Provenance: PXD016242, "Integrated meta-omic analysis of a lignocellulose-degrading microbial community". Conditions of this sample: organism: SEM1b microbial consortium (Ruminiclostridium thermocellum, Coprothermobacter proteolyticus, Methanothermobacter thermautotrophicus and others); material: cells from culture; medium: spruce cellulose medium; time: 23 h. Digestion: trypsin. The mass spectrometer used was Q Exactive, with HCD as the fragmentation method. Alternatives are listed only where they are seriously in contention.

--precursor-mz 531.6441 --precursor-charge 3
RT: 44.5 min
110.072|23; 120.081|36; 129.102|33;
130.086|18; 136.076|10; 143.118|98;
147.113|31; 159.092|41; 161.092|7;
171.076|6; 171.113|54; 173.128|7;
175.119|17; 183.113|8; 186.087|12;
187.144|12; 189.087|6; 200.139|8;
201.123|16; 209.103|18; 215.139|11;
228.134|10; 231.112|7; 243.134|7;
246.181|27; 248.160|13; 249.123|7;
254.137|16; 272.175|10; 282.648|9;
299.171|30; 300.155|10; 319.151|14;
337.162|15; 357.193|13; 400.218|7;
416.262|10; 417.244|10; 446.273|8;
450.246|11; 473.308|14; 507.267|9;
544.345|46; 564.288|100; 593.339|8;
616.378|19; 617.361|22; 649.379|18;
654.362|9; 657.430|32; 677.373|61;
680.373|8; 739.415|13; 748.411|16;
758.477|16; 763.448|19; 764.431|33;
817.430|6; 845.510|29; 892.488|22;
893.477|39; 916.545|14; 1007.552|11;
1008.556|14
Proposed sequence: HAQLGGLASTLANIVK
Certainty: 99%
Formula: C70H121N21O21
Calculated monoisotopic mass: 1591.9046 Da
Matched intensity: 65%
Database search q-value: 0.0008
Organism: Acetivibrio thermocellus
Measured neutral mass: 1591.910 Da
Cleavage: one end was not made by the enzyme
Order taken from the database: H1-A2, N13-I14
Peak annotations: {"y1": 147.113, "y2": 246.181, "y4": 473.308, "y5": 544.345, "y6": 657.430, "y7": 758.477, "y8": 845.510, "y9": 916.545, "b2": 209.103, "b3": 337.162, "b4": 450.246, "b5": 507.267, "b5^2": 254.137, "b6": 564.288, "b6^2": 282.648, "b7": 677.373, "b8": 748.411, "y1-18": 129.102, "y1-17": 130.086, "b3-18": 319.151, "b9-18": 817.430, "a7": 649.379, "int LG-28": 143.118, "int ST-28": 161.092, "int ST-18": 171.076, "int LG": 171.113, "int AN": 186.087, "int TL-28": 187.144, "int ST": 189.087, "int NI-28": 200.139, "int TL": 215.139, "int NI": 228.134, "int QLG": 299.171, "int TLAN": 400.218, "immonium H": 110.072}